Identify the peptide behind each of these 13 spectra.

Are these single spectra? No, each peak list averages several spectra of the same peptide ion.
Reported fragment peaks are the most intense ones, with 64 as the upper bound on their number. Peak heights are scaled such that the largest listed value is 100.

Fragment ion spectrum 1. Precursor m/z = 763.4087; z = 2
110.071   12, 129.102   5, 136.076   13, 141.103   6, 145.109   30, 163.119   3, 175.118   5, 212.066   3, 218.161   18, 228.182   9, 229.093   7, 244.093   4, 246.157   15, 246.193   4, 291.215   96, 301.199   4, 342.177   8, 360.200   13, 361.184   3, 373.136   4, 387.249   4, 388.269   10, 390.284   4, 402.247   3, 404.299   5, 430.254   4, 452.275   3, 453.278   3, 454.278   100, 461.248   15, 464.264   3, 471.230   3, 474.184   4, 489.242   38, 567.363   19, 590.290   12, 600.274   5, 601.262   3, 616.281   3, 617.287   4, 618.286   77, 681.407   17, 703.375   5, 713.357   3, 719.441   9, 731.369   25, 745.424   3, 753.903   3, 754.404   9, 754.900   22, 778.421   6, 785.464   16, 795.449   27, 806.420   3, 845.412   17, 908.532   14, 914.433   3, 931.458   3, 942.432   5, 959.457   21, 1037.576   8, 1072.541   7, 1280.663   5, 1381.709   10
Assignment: [iTRAQ4plex]-TNEEINNIYK[iTRAQ4plex]
Confidence in the match: 99%
Other contenders: -
Calculated monoisotopic mass: 1524.8028 Da; Intensity explained: 82%
Annotated peaks: y1 (291.215) | y2 (454.278) | y3 (567.363) | y4 (681.407) | y5 (795.449) | y6 (908.532) | y7 (1037.576) | y9 (1280.663) | b1 (246.157) | b2 (360.200) | b3 (489.242) | b4 (618.286) | b5 (731.369) | b6 (845.412) | b7 (959.457) | b8 (1072.541) | y5-NH3 (778.421) | b3-H2O (471.230) | b4-H2O (600.274) | b4-NH3 (601.262) | b5-H2O (713.357) | b7-NH3 (942.432) | a1 (218.161) | a3 (461.248) | a4 (590.290) | a5 (703.375) | a7 (931.458) | p-H2O²⁺ (754.404) | p-NH3²⁺ (754.900) | NN internal (229.093) | NE internal (244.093) | INN internal (342.177) | NEE internal (373.136) | immonium Y (136.076) | whole tag (145.109)

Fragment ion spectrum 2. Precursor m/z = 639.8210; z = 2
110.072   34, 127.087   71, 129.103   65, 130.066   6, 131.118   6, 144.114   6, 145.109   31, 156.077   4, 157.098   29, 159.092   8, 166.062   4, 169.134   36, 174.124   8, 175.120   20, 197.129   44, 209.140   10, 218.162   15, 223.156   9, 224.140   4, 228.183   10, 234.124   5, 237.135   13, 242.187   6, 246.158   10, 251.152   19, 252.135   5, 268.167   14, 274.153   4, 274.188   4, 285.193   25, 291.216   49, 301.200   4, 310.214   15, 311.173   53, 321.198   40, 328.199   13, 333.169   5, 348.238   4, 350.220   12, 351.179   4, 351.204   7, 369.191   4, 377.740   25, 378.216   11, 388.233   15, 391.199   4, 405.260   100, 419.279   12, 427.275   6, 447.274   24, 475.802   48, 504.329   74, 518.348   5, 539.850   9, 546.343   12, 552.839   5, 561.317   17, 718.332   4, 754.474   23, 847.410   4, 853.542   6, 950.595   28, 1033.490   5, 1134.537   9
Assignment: [iTRAQ4plex]-TWGNDWTVR
Confidence in the match: 90%
Other contenders: -
Calculated monoisotopic mass: 1277.6275 Da; Intensity explained: 10%
Annotated peaks: y1 (175.120) | y2 (274.188) | y4 (561.317) | y7 (847.410) | y8 (1033.490) | b1 (246.158) | b5 (718.332) | a1 (218.162) | immonium W (159.092) | whole tag (145.109)

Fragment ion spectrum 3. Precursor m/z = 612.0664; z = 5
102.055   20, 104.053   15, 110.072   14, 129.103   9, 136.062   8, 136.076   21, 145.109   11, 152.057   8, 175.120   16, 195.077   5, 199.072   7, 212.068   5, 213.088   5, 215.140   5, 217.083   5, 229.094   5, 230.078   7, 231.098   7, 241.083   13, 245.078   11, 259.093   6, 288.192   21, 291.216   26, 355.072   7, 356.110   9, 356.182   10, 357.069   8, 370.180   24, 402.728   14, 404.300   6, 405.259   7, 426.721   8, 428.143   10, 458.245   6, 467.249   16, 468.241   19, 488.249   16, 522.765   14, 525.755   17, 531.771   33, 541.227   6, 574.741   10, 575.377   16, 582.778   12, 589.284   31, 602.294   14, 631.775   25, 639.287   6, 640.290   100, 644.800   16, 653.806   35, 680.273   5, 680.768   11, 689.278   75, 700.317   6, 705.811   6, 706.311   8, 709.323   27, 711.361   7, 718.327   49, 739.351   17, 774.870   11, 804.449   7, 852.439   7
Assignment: [iTRAQ4plex]-VEDNHLT[Phospho]DNDMIEEDEENDQK[iTRAQ4plex]R
Confidence in the match: 99%
Other contenders: -
Calculated monoisotopic mass: 3055.2958 Da; Intensity explained: 79%
Annotated peaks: y1 (175.120) | y3 (575.377) | y3²⁺ (288.192) | y5 (804.449) | y5²⁺ (402.728) | y6²⁺ (467.249) | y7²⁺ (531.771) | y8²⁺ (589.284) | y9²⁺ (653.806) | y10²⁺ (718.327) | y11²⁺ (774.870) | b3 (488.249) | b4 (602.294) | b5 (739.351) | b5²⁺ (370.180) | b6 (852.439) | b6²⁺ (426.721) | b8²⁺ (574.741) | b10²⁺ (689.278) | y6-H2O²⁺ (458.245) | y7-H2O²⁺ (522.765) | y9-H2O²⁺ (644.800) | y10-H2O²⁺ (709.323) | b7-H3PO4²⁺ (468.241) | b8-H3PO4²⁺ (525.755) | b9-H3PO4²⁺ (582.778) | b10-H3PO4²⁺ (640.290) | b10-H2O²⁺ (680.273) | b10-NH3²⁺ (680.768) | b11-H3PO4²⁺ (705.811) | a5 (711.361) | ED-CO internal (217.083) | DN internal (230.078) | EE-CO internal (231.098) | EE-H2O internal (241.083) | ED internal (245.078) | EE internal (259.093) | immonium E (102.055) | immonium M (104.053) | immonium H (110.072) | whole tag (145.109) | b11-H3PO4²⁺ isotope (706.311)

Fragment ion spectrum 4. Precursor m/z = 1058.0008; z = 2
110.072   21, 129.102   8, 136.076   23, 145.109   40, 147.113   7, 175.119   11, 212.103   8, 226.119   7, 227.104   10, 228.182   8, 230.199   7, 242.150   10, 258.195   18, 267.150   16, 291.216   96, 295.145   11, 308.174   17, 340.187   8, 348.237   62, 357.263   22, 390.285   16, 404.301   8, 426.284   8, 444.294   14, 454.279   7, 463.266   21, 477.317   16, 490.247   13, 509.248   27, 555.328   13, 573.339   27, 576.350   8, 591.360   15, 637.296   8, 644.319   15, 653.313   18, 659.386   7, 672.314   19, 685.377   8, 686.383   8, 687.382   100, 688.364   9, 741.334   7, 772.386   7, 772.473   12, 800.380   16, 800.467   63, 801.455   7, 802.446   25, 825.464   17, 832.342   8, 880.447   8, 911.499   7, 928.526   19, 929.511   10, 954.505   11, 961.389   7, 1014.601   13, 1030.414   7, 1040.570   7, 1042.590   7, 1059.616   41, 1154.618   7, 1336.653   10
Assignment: [iTRAQ4plex]-YSNYC[Carbamidomethyl]ESLESFNSVK[iTRAQ4plex]
Confidence in the match: 99%
Other contenders: -
Calculated monoisotopic mass: 2113.9870 Da; Intensity explained: 31%
Annotated peaks: y1 (291.216) | y2 (390.285) | y3 (477.317) | y4 (591.360) | y6 (825.464) | y7 (954.505) | y9 (1154.618) | b1 (308.174) | b3 (509.248) | b4 (672.314) | b5 (832.342) | b6 (961.389) | b7-H2O (1030.414) | a4 (644.319) | immonium Y (136.076) | whole tag (145.109)

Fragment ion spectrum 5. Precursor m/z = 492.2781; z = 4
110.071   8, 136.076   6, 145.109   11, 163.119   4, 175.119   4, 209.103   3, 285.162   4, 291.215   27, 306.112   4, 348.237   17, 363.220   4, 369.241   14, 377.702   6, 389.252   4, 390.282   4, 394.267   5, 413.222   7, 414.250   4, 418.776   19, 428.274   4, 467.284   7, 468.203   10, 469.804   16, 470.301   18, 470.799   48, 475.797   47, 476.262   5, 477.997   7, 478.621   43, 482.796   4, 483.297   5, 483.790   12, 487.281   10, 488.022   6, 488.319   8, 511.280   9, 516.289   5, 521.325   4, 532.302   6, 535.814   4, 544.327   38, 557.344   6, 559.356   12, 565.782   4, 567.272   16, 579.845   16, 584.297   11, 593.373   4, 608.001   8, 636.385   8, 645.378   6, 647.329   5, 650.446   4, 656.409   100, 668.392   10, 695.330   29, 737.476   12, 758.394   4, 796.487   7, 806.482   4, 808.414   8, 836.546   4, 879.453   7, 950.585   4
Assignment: [iTRAQ4plex]-YC[Carbamidomethyl]VQIAHNVSSK[iTRAQ4plex]K[iTRAQ4plex]
Confidence in the match: 99%
Other contenders: -
Calculated monoisotopic mass: 1965.0831 Da; Intensity explained: 41%
Annotated peaks: y1 (291.215) | y3 (650.446) | y4 (737.476) | y4²⁺ (369.241) | y5 (836.546) | y5²⁺ (418.776) | y6 (950.585) | y6²⁺ (475.797) | y7²⁺ (544.327) | y7³⁺ (363.220) | y8²⁺ (579.845) | y9²⁺ (636.385) | y10³⁺ (467.284) | b2 (468.203) | b3 (567.272) | b4 (695.330) | b5 (808.414) | b6 (879.453) | b8²⁺ (565.782) | y7-NH3²⁺ (535.814) | p-NH3⁴⁺ (488.022) | immonium H (110.071) | immonium Y (136.076) | whole tag (145.109)

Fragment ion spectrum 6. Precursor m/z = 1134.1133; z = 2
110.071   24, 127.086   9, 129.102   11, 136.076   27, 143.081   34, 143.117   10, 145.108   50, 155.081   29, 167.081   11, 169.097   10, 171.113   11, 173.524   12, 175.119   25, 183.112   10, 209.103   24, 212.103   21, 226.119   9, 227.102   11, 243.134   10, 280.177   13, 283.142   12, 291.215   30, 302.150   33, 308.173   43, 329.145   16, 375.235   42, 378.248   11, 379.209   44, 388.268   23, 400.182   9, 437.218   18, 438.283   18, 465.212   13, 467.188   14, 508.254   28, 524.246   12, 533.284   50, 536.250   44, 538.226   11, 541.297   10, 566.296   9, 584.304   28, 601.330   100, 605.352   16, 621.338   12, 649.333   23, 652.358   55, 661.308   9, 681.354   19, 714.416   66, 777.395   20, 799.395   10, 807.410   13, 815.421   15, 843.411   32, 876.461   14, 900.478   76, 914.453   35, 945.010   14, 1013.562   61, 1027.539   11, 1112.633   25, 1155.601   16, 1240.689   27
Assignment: [iTRAQ4plex]-YAPGFYALQVIGELPESIR
Confidence in the match: 99%
Other contenders: -
Calculated monoisotopic mass: 2266.2120 Da; Intensity explained: 65%
Annotated peaks: y1 (175.119) | y3 (375.235) | y5 (601.330) | y6 (714.416) | y8 (900.478) | y9 (1013.562) | y10 (1112.633) | y11 (1240.689) | y17²⁺ (945.010) | b1 (308.173) | b2 (379.209) | b4 (533.284) | b6 (843.411) | b7 (914.453) | b8 (1027.539) | b9 (1155.601) | y5-NH3 (584.304) | a1 (280.177) | a6 (815.421) | PG-CO internal (127.086) | IG-CO internal (143.117) | PG internal (155.081) | AP internal (169.097) | IG internal (171.113) | APG internal (226.119) | PE internal (227.102) | EL internal (243.134) | PGF internal (302.150) | PGFY internal (465.212) | PGFYA internal (536.250) | PGFYAL internal (649.333) | immonium Y (136.076) | whole tag (145.108)

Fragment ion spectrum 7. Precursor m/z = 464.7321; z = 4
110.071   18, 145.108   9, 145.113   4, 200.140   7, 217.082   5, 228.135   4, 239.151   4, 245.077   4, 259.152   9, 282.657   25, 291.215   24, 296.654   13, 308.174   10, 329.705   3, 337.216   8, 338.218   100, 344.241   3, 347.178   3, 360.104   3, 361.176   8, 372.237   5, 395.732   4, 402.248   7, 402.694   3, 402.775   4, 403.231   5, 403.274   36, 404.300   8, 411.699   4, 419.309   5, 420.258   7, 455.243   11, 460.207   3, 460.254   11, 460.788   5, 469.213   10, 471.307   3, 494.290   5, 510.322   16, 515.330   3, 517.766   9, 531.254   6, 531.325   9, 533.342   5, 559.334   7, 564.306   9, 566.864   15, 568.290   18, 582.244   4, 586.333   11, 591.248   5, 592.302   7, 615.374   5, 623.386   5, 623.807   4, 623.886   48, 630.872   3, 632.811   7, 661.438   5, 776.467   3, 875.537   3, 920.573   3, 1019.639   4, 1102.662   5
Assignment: [iTRAQ4plex]-YFHETDEDVREK[iTRAQ4plex]
Confidence in the match: 99%
Other contenders: -
Calculated monoisotopic mass: 1854.8992 Da; Intensity explained: 54%
Annotated peaks: y1 (291.215) | y2 (420.258) | y4²⁺ (338.218) | y5²⁺ (395.732) | y6²⁺ (460.254) | y7²⁺ (517.766) | y8²⁺ (568.290) | y9²⁺ (632.811) | b1 (308.174) | b2 (455.243) | b3 (592.302) | b3²⁺ (296.654) | b4²⁺ (361.176) | b5²⁺ (411.699) | b6²⁺ (469.213) | b8²⁺ (591.248) | y2-H2O (402.248) | y2-NH3 (403.231) | y3-NH3 (559.334) | y4-NH3²⁺ (329.705) | y9-H2O²⁺ (623.807) | b5-H2O²⁺ (402.694) | b6-H2O²⁺ (460.207) | b8-H2O²⁺ (582.244) | a3 (564.306) | TD internal (217.082) | DE internal (245.077) | DED internal (360.104) | immonium H (110.071) | whole tag (145.108)

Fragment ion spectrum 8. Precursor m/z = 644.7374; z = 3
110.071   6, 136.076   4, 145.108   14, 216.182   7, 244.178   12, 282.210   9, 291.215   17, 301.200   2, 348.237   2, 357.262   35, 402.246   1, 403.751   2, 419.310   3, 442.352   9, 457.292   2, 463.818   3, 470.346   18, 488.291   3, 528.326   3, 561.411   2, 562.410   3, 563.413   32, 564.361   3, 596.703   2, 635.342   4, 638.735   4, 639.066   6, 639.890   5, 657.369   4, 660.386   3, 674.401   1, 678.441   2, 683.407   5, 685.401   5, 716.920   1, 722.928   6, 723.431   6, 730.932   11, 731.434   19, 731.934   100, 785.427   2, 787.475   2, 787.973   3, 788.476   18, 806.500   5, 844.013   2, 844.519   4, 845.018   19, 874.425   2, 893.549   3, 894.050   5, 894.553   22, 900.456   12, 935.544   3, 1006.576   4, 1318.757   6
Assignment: [iTRAQ4plex]-VLIPSK[iTRAQ4plex]AEQDK[iTRAQ4plex]K[iTRAQ4plex]
Confidence in the match: 99%
Other contenders: -
Calculated monoisotopic mass: 1931.1903 Da; Intensity explained: 74%
Annotated peaks: y1 (291.215) | y2 (563.413) | y2²⁺ (282.210) | y3 (678.441) | y4 (806.500) | y4²⁺ (403.751) | y5 (935.544) | y6 (1006.576) | y7²⁺ (639.890) | y8²⁺ (683.407) | y9²⁺ (731.934) | y9³⁺ (488.291) | y10²⁺ (788.476) | y11²⁺ (845.018) | b1 (244.178) | b2 (357.262) | b3 (470.346) | b6²⁺ (463.818) | b10²⁺ (685.401) | y8-H2O²⁺ (674.401) | y9-H2O²⁺ (722.928) | a1 (216.182) | a3 (442.352) | p-H2O³⁺ (638.735) | p-NH3³⁺ (639.066) | PSK[iTRAQ4plex] internal (457.292) | PSK[iTRAQ4plex]A internal (528.326) | PSK[iTRAQ4plex]AE internal (657.369) | PSK[iTRAQ4plex]AEQ internal (785.427) | whole tag (145.108) | y9-H2O²⁺ isotope (723.431)

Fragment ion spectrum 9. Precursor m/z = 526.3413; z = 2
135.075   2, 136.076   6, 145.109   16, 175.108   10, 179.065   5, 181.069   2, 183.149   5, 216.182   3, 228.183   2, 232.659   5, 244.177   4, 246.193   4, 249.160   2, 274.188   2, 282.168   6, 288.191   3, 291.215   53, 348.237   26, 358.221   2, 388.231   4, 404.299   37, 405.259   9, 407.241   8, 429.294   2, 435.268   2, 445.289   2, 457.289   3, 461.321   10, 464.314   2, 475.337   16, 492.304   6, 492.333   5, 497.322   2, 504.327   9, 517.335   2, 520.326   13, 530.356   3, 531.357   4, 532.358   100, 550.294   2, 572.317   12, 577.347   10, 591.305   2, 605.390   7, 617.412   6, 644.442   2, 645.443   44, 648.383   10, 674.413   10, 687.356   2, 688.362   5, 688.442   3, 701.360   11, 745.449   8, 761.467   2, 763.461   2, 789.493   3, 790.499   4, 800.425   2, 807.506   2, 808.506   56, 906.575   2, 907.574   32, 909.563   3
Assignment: [iTRAQ4plex]-VYLGALK[iTRAQ4plex]
Confidence in the match: 99%
Other contenders: -
Calculated monoisotopic mass: 1050.6681 Da; Intensity explained: 60%
Annotated peaks: y1 (291.215) | y2 (404.299) | y3 (475.337) | y4 (532.358) | y5 (645.443) | y6 (808.506) | b1 (244.177) | b2 (407.241) | b3 (520.326) | b4 (577.347) | b5 (648.383) | b6 (761.467) | y1-NH3 (274.188) | a1 (216.182) | a3 (492.333) | p-H2O²⁺ (517.335) | immonium Y (136.076) | whole tag (145.109)

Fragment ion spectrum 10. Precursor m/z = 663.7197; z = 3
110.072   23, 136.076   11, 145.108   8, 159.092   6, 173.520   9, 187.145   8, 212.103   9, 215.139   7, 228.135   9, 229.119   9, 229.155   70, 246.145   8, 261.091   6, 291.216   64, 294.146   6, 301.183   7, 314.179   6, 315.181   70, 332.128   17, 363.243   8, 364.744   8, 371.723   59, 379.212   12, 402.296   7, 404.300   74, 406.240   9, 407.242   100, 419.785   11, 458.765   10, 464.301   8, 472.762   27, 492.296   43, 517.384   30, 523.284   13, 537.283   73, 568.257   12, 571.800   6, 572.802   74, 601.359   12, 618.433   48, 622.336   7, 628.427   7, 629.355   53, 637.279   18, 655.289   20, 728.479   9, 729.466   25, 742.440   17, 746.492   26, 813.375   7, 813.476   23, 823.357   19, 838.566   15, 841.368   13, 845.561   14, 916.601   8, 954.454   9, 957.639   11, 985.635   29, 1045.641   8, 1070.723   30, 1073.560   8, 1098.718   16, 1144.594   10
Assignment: [iTRAQ4plex]-YAIHLAMEAVQTILK[iTRAQ4plex]
Confidence in the match: 99%
Other contenders: -
Calculated monoisotopic mass: 1988.1372 Da; Intensity explained: 71%
Annotated peaks: y1 (291.216) | y2 (404.300) | y3 (517.384) | y4 (618.433) | y5 (746.492) | y6 (845.561) | y7 (916.601) | y8 (1045.641) | b2 (379.212) | b3 (492.296) | b4 (629.355) | b4²⁺ (315.181) | b5 (742.440) | b5²⁺ (371.723) | b6 (813.476) | b6²⁺ (407.242) | b7²⁺ (472.762) | b8 (1073.560) | b8²⁺ (537.283) | b9 (1144.594) | b9²⁺ (572.802) | b10²⁺ (622.336) | y5-H2O (728.479) | y5-NH3 (729.466) | y5-H2O²⁺ (364.744) | a3 (464.301) | a4 (601.359) | TI-CO internal (187.145) | TI internal (215.139) | VQ internal (228.135) | ME internal (261.091) | AME internal (332.128) | immonium H (110.072) | immonium Y (136.076) | whole tag (145.108)

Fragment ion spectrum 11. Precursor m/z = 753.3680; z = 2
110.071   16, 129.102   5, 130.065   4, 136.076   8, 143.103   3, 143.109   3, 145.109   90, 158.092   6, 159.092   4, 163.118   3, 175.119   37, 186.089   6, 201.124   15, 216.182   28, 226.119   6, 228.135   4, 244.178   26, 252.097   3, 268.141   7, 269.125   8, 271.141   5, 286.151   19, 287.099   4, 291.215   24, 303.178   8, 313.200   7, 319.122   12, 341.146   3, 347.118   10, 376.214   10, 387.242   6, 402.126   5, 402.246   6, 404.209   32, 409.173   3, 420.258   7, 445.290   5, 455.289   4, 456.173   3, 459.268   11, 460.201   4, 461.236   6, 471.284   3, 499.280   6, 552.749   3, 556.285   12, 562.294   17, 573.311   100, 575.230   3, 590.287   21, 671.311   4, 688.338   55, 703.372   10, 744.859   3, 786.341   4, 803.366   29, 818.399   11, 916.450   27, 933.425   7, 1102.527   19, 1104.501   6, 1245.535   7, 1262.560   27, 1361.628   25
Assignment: [iTRAQ4plex]-VC[Carbamidomethyl]WLDDNGVQR
Confidence in the match: 99%
Other contenders: -
Calculated monoisotopic mass: 1504.7214 Da; Intensity explained: 78%
Annotated peaks: y1 (175.119) | y2 (303.178) | y3 (402.246) | y4 (459.268) | y5 (573.311) | y6 (688.338) | y7 (803.366) | y8 (916.450) | y9 (1102.527) | y10 (1262.560) | b1 (244.178) | b2 (404.209) | b3 (590.287) | b4 (703.372) | b5 (818.399) | b6 (933.425) | b8 (1104.501) | y1-NH3 (158.092) | y2-NH3 (286.151) | y5-NH3 (556.285) | y6-NH3 (671.311) | y7-NH3 (786.341) | y10-NH3 (1245.535) | a1 (216.182) | a2 (376.214) | a3 (562.294) | p-NH3²⁺ (744.859) | VQ internal (228.135) | NGV internal (271.141) | DNG internal (287.099) | C[Carbamidomethyl]W-CO internal (319.122) | C[Carbamidomethyl]W internal (347.118) | DDNG internal (402.126) | C[Carbamidomethyl]WL internal (460.201) | C[Carbamidomethyl]WLD internal (575.230) | immonium W (159.092) | whole tag (145.109)

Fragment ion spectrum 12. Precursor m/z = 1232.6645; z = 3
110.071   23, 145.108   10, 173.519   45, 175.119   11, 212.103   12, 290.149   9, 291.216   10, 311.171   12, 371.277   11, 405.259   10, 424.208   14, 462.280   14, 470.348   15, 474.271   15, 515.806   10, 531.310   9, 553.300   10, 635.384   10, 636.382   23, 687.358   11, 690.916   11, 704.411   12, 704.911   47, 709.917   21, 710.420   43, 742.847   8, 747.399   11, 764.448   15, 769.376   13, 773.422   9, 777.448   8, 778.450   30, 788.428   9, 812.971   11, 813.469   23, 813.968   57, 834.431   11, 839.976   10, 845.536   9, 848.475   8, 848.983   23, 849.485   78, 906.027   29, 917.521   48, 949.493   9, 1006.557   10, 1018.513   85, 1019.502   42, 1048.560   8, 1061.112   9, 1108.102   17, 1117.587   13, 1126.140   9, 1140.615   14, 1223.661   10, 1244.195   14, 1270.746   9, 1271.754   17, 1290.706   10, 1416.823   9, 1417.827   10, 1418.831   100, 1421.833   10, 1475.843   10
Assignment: [iTRAQ4plex]-TLDK[iTRAQ4plex]VNALQHFAALPNVELTDVPSSGPMGNK[iTRAQ4plex]
Confidence in the match: 99%
Other contenders: -
Calculated monoisotopic mass: 3694.9718 Da; Intensity explained: 48%
Annotated peaks: y1 (291.216) | y2 (405.259) | y3 (462.280) | y6 (747.399) | y7 (834.431) | y9 (1018.513) | y10 (1117.587) | b3 (474.271) | b5 (845.536) | b7²⁺ (515.806) | b9 (1271.754) | b9²⁺ (636.382) | b10²⁺ (704.911) | b11²⁺ (778.450) | b12²⁺ (813.968) | b13²⁺ (849.485) | b14²⁺ (906.027) | b17²⁺ (1061.112) | PN internal (212.103) | FAA internal (290.149) | PNV internal (311.171) | PNVEL internal (553.300) | immonium H (110.071) | whole tag (145.108) | y9 isotope (1019.502)

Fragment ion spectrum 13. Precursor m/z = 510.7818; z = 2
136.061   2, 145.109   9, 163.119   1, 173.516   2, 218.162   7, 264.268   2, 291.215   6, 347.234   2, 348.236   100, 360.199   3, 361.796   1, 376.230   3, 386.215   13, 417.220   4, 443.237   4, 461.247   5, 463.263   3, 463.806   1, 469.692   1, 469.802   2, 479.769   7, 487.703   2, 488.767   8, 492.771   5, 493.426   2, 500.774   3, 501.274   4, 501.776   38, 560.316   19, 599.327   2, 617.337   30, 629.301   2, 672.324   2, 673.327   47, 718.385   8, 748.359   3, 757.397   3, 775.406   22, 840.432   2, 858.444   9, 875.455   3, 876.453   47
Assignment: [iTRAQ4plex]-TGTGPDGK[iTRAQ4plex]
Confidence in the match: 99%
Other contenders: -
Calculated monoisotopic mass: 1019.5491 Da; Intensity explained: 72%
Annotated peaks: y1 (291.215) | y2 (348.236) | y3 (463.263) | y4 (560.316) | y5 (617.337) | y6 (718.385) | y7 (775.406) | b4 (461.247) | b6 (673.327) | y5-H2O (599.327) | y7-H2O (757.397) | b3-H2O (386.215) | b4-H2O (443.237) | a1 (218.162) | a3 (376.230) | p-H2O²⁺ (501.776) | whole tag (145.109)

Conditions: Species sampled: Plasmodium falciparum. MS2 fragmentation method: HCD.